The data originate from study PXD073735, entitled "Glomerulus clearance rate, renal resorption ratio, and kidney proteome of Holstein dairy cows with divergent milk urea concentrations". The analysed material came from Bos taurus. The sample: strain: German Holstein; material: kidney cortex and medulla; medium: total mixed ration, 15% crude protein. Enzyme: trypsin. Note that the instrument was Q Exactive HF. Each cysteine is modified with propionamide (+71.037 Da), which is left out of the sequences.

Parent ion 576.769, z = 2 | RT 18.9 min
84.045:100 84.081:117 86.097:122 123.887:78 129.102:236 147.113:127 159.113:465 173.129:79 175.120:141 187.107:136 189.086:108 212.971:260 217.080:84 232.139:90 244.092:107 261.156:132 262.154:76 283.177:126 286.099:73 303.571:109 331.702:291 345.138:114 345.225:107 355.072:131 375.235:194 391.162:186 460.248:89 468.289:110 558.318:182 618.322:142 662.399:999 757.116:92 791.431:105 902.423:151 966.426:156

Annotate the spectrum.
y1 +R: 175.120
y2 +G: 232.139
y3 +L: 345.225
y4 +D: 460.248
y6 +SA: 618.322
y9 +SNM[Oxidation]: 966.426
b2 +SV: 187.107
y9-CH4SO: 902.423
a2: 159.113
imm L/I: 86.097

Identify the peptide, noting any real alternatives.
SVSNM[Oxidation]SADLGR
Certainty: high, 99%

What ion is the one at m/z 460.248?
m/z: 460.248 | Ion: y4 | Description: the last 4 residues (DLGR), charge 1+